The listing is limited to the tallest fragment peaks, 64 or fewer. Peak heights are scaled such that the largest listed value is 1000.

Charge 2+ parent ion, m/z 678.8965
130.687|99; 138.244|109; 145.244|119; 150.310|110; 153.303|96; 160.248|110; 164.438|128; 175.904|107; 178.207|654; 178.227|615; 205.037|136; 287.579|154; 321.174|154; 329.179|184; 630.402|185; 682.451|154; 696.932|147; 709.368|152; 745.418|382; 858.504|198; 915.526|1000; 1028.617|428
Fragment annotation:
630.402,y5
745.418,y6 +D
858.504,y7 +L
915.526,y8 +G
1028.617,y9 +L
329.179,b3 +LSQ
Proposed sequence: LSQLGLDAGK[+114.0429]IK
ID confidence: favoured
Lower-ranked matches: LSQLGLDAGKIK[+114.0429] - outside chance
Localization is not certain.
From protein: TGF-beta-activated kinase 1 and MAP3K7-binding protein 1 (TAB1, Q15750); Position in protein: 218-229; Taxon: Homo sapiens; Neutral mass: 1355.778 Da

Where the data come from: Origin (species): Homo sapiens. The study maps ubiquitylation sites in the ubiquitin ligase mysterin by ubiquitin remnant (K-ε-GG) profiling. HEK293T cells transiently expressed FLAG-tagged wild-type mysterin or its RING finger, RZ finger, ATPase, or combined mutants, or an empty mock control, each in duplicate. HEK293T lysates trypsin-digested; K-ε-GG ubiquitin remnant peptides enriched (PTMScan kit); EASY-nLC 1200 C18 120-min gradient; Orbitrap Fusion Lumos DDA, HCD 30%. The sample: strain: HEK293T; material: cells; extract: K-ε-GG ubiquitin remnant peptide enrichment. The protease here was trypsin. Spectra were recorded on Orbitrap Fusion Lumos using HCD fragmentation.